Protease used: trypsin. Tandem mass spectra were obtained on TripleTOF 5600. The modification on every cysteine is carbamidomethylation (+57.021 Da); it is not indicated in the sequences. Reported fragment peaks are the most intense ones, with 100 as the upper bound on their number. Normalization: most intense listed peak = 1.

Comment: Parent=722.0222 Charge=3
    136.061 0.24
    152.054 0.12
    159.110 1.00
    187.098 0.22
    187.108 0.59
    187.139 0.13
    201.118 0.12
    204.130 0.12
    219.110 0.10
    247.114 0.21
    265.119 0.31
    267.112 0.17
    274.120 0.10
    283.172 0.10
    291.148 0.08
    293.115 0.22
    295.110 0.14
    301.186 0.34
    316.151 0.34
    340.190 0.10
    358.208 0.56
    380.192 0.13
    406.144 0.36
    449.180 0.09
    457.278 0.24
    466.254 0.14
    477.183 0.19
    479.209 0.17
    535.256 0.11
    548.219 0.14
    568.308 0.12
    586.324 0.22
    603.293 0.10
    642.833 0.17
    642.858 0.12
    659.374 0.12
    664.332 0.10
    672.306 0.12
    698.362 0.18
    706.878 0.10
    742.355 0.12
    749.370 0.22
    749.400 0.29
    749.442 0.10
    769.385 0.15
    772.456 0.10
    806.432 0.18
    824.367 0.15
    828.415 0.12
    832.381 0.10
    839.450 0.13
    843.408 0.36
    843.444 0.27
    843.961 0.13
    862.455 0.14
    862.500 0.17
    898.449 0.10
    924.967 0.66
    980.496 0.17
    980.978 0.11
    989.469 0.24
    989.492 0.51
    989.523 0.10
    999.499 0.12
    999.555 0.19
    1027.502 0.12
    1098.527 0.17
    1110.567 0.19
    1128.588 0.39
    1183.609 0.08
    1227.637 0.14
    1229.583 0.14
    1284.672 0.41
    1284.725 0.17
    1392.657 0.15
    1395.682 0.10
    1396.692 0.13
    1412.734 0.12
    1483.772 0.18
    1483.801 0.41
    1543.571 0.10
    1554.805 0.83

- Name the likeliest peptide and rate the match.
  SVEYMAAQGVEHLYEVGPGK
Est. probability: 99%

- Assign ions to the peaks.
  y3 at 301.186 | y4 at 358.208 | y5 at 457.278 | y6 at 586.324 | y7 at 749.370 | y8 at 862.455 | y10 at 1128.588 | y11 at 1227.637 | y12 at 1284.672 | y12++ at 642.833 | y13 at 1412.734 | y14 at 1483.772 | y15 at 1554.805 | y16++ at 843.408 | y17++ at 924.967 | y18++ at 989.469 | b2 at 187.108 | b3 at 316.151 | b4 at 479.209 | b18++ at 980.978 | y6-H2O at 568.308 | y10-H2O at 1110.567 | y13-NH3 at 1395.682 | y13-NH3++ at 698.362 | y15-NH3++ at 769.385 | a2 at 159.110 | internal-EY-CO at 265.119 | internal-MAA at 274.120 | internal-EY at 293.115 | internal-YM at 295.110 | internal-EHL at 380.192 | y13-NH3 iso1 at 1396.692

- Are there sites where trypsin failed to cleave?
  Missed cleavages: none.

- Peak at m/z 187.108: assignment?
  The ion observed at m/z 187.108 is b2. It represents the first 2 residues (SV), charge 1+.